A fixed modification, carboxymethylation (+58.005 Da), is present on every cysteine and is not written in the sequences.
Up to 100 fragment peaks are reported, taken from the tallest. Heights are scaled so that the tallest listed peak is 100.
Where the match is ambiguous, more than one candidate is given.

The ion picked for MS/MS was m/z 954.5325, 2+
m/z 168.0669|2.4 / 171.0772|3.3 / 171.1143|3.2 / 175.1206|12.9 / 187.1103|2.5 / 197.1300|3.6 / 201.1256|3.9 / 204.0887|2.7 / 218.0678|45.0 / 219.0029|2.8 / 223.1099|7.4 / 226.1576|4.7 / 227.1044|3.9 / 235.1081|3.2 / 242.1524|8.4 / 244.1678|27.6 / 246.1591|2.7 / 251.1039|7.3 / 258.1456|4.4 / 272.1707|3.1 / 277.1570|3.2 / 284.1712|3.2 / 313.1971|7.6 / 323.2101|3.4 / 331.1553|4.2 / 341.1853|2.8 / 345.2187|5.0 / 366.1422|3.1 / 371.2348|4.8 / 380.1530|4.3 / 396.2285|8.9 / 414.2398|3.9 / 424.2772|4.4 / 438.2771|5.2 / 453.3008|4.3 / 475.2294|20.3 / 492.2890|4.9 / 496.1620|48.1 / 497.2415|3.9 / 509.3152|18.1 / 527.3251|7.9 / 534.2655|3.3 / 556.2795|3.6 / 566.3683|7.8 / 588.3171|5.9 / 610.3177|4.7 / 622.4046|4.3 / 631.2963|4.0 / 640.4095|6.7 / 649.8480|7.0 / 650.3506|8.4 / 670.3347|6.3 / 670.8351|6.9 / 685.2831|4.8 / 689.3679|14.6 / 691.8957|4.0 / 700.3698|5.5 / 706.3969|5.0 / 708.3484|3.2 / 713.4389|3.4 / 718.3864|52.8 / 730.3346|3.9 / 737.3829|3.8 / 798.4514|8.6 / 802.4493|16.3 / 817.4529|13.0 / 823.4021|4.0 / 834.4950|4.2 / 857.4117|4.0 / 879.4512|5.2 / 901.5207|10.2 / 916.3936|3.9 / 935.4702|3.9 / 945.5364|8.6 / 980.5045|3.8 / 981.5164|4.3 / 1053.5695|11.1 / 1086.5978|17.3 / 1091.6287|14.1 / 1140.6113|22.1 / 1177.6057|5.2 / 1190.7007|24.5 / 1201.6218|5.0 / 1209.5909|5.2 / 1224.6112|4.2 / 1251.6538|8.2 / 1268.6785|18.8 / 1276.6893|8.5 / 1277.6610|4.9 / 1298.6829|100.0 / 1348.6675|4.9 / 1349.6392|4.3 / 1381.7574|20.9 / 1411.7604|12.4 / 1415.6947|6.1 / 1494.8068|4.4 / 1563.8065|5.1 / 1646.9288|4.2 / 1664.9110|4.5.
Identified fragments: {"y2": 244.17, "y3": 345.22, "y4": 492.29, "y6": 718.39, "y7": 817.45, "y9": 1053.57, "y10": 1140.61, "y11": 1268.68, "y12": 1381.76, "y14²⁺": 798.45, "b3": 242.15, "b5": 414.24, "b6": 527.33, "b7": 640.41, "b11": 1091.63, "b12": 1190.70, "b16": 1664.91, "y2-H2O": 226.16, "y6-H2O": 700.37, "y11-NH3": 1251.65, "b5-H2O": 396.23, "b6-H2O": 509.32, "b7-H2O": 622.40, "b16-H2O": 1646.93, "prec-H2O²⁺": 945.54}
Top hit: AAVATLLQSVHVPEFTPK (0.99)
Chemical formula: C88H142N22O25 | Calculated mass: 1907.0516 Da | Explained intensity: 35% | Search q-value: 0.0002

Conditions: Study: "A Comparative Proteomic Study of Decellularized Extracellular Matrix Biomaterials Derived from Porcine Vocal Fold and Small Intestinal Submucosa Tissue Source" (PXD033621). Taxonomy: Sus scrofa. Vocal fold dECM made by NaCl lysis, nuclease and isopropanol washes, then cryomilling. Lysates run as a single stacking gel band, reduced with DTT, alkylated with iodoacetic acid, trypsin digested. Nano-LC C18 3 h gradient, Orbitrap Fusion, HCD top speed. Conditions of this sample: material: small intestinal submucosa; treatment: decellularized (commercial). The peptides come from proteins digested with trypsin. These spectra were measured on Orbitrap Fusion.